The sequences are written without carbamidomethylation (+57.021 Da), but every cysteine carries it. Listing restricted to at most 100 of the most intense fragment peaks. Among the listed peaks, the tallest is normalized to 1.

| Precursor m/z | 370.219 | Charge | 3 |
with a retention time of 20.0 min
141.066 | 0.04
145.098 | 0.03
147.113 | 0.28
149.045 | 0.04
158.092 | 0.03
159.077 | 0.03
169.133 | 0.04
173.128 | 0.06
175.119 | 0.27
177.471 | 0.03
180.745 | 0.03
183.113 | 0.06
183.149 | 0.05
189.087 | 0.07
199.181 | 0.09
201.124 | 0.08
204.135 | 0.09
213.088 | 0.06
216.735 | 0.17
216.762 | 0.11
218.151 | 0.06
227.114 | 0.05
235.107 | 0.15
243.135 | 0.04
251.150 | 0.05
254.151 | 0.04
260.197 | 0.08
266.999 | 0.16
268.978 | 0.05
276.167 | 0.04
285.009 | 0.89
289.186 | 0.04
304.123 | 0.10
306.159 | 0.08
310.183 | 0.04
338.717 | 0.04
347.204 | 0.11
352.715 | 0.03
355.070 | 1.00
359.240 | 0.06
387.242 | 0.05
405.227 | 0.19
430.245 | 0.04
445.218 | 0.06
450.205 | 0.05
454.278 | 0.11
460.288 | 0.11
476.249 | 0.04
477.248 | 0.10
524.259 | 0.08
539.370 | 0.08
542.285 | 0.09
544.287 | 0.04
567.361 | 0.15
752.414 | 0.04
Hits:
1. SRPLLHVMR | 99%
Modifications: none
Elemental formula: C48H85N17O11S
Share of listed intensity explained: 17%
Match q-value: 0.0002
Protein: ARFGEF family member 3 (ARFGEF3, E1BPS4)
Taxon: Bos taurus
Residues whose order the peaks leave open: S1-L4
Peak labels: 175.119 -> y1, 306.159 -> y2, 405.227 -> y3, 542.285 -> y4, 454.278 -> b4, 567.361 -> b5, 352.715 -> b6 2+, 158.092 -> y1-NH3, 227.114 -> b2-NH3

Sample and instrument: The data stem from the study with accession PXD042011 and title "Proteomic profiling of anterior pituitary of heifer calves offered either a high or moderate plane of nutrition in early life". Source species: Bos taurus. Sample conditions: material: anterior pituitary; time: 21 weeks of age. Protease used: trypsin. The measurements used Q Exactive HF as the mass spectrometer and HCD for fragmentation.